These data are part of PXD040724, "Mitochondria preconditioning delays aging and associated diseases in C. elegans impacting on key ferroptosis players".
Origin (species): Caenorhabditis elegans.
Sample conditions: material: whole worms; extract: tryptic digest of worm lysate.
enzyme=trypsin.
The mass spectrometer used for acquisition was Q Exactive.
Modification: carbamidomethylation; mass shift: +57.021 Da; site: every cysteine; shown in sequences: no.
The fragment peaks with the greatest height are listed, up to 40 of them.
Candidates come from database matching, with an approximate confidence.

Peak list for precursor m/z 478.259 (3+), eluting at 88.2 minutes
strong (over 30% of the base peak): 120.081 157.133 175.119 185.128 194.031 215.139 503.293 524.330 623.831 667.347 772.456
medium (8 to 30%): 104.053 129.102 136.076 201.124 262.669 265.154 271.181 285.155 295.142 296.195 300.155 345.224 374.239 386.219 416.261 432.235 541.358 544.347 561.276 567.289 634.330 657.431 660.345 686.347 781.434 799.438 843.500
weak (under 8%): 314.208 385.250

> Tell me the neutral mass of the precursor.
1431.755 Da. Working: subtract the proton mass 1.00728 from the m/z, then multiply by 3.

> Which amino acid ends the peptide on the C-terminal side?
That is arginine (R).

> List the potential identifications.
VSIDRDLMSAVAR
Reliability: 0.99
Not ruled out: n/a

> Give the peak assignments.
imm. M at 104.05, y1 at 175.12, y3 at 345.22, y4 at 416.26, y5 at 503.29, y10^2 at 567.29, y11^2 at 623.83, y6 at 634.33, y12^2 at 667.35, b6 at 686.35

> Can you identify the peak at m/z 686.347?
m/z 686.347 is b6: the first 6 residues (VSIDRD), charge 1+.

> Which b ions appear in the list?
b6.